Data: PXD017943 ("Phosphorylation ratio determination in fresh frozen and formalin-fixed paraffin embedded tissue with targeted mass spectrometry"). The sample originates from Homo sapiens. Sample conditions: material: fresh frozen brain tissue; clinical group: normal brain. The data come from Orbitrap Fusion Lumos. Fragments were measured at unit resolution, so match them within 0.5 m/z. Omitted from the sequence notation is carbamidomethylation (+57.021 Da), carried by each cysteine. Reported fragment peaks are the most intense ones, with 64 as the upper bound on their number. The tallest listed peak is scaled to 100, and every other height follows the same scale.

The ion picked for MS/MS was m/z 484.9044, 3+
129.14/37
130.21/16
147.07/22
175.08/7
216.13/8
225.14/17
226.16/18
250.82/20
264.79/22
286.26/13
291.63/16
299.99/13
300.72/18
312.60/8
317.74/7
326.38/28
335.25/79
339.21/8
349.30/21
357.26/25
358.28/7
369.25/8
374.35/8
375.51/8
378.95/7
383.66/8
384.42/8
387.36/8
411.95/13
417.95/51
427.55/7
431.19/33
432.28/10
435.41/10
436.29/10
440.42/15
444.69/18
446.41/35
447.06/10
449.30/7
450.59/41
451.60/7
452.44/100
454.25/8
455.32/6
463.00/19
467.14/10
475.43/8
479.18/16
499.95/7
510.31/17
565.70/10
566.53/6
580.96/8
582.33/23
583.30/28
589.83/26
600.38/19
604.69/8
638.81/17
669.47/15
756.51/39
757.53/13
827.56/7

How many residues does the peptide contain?
Number of residues: 13.

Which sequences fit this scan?
HSHS[Phospho]PASSPKPLK, high

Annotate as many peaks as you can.
452.44 [parent-H3PO4 3+]; 335.25 [y6 2+]; 756.51 [y7]; 129.14 [y1-H2O]; 431.19 [b4-H3PO4]; 357.26 [y3]; 582.33 [y5]; 147.07 [y1]; 264.79 [b5-H3PO4 2+]; 349.30 [b6 2+]; 463.00 [y9 2+]; 225.14 [b2]; 479.18 [parent-H2O 3+]; 669.47 [y6]; 757.53 [y7 iso1]; 432.28 [b4-H3PO4 iso1]; 383.66 [b7-H2O 2+]; 216.13 [b4-H3PO4 2+]; 339.21 [y3-H2O]; 387.36 [b8-H3PO4 2+]; 604.69 [b12-H3PO4 2+]; 499.95 [b10-H3PO4 2+]; 358.28 [y3 iso1]; 378.95 [y7 2+]; 827.56 [y8]

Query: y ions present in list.
y1, y3, y5, y6, y7, y8 and y9.

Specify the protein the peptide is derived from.
Junctophilin-1 (JPH1, Q9HDC5), residues 472 to 484.

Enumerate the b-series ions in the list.
b2 and b6.